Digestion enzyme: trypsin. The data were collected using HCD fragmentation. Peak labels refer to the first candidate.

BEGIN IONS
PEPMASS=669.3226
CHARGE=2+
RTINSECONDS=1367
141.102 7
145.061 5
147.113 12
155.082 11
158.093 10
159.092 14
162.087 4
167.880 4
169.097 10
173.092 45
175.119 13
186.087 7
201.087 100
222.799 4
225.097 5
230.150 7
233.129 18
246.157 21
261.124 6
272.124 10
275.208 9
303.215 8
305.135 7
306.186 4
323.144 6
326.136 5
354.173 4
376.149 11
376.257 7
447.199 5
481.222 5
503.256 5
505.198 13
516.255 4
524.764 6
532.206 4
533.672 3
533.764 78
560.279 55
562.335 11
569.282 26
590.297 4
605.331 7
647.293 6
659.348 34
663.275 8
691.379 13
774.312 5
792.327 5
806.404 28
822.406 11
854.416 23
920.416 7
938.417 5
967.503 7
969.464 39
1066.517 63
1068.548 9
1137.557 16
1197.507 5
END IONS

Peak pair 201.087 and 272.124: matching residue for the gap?
The two peaks differ by 71.037; this matches alanine (A), residue mass 71.037.

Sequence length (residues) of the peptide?
11 residues long.

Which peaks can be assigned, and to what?
| m/z | ion |
|---|---|
| 147.113 | y1 |
| 275.208 | y2 |
| 376.257 | y3 |
| 562.335 | y4 |
| 691.379 | y5 |
| 806.404 | y6 |
| 969.464 | y7 |
| 1066.517 | y8 |
| 533.764 | y8^2 |
| 1137.557 | y9 |
| 569.282 | y9^2 |
| 201.087 | b2 |
| 272.124 | b3 |
| 560.279 | y9-18^2 |
| 173.092 | a2 |
| 141.102 | int. AP-28 |
| 169.097 | int. AP |
| 230.150 | int. TK |
| 233.129 | int. PY-28 |
| 261.124 | int. PY |
| 376.149 | int. PYD |
| 532.206 | int. DEWT |
| 159.092 | imm W |

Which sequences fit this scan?
* AEAPYDEWTKK | high

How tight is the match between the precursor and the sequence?
Expected m/z 669.3222; deviation +0.5 ppm.